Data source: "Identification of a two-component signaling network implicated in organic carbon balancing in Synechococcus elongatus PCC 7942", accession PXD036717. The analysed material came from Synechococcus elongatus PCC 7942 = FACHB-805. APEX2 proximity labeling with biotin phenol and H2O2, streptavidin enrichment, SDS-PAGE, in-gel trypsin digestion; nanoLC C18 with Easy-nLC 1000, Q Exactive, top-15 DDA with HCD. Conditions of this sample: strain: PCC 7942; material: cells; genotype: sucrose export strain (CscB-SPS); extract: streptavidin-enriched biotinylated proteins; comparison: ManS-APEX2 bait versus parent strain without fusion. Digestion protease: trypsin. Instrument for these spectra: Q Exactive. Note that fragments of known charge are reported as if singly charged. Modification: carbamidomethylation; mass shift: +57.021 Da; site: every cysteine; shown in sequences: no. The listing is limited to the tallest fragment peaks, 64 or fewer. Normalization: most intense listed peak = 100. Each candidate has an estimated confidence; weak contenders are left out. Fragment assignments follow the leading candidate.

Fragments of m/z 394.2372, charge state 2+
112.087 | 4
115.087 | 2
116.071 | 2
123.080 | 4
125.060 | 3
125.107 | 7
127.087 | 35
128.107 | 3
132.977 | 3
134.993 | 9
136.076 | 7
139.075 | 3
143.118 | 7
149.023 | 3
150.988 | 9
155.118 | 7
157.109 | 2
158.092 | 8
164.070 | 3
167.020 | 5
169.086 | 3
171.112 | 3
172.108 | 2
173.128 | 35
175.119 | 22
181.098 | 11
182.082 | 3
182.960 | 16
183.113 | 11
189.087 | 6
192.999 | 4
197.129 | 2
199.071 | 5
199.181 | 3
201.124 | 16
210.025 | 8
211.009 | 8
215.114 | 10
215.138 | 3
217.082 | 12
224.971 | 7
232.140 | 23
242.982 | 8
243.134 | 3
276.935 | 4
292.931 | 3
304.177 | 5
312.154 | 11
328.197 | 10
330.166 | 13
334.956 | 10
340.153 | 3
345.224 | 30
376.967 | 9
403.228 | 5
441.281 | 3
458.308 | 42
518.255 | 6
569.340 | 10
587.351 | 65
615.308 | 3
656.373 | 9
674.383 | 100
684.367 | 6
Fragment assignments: 175.119 [y1 +R]; 232.140 [y2 +G]; 345.224 [y3 +L]; 458.308 [y4 +L]; 587.351 [y5 +E]; 674.383 [y6 +S]; 201.124 [b2 +LS]; 330.166 [b3 +E]; 157.109 [y1-H2O]; 158.092 [y1-NH3]; 215.114 [y2-NH3]; 328.197 [y3-NH3]; 441.281 [y4-NH3]; 569.340 [y5-H2O]; 656.373 [y6-H2O]; 183.113 [b2-H2O]; 312.154 [b3-H2O]; 173.128 [a2]; 143.118 [int(LG-CO)]; 171.112 [int(LG)]; 189.087 [int(SE-CO)]; 199.071 [int(SE-H2O)]; 215.138 [int(EL-CO)]; 217.082 [int(SE)]; 243.134 [int(EL)]; 112.087 [immonium R-NH3]
Rank 1: LSELLGR [99%]
Molecular formula: C34H62N10O11 | Calculated monoisotopic mass: 786.4600 Da | Explained intensity: 66% | Cleavages seen: 6 of 6 | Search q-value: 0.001 | Neutral mass: 786.460 Da | Order not shown by the fragments: none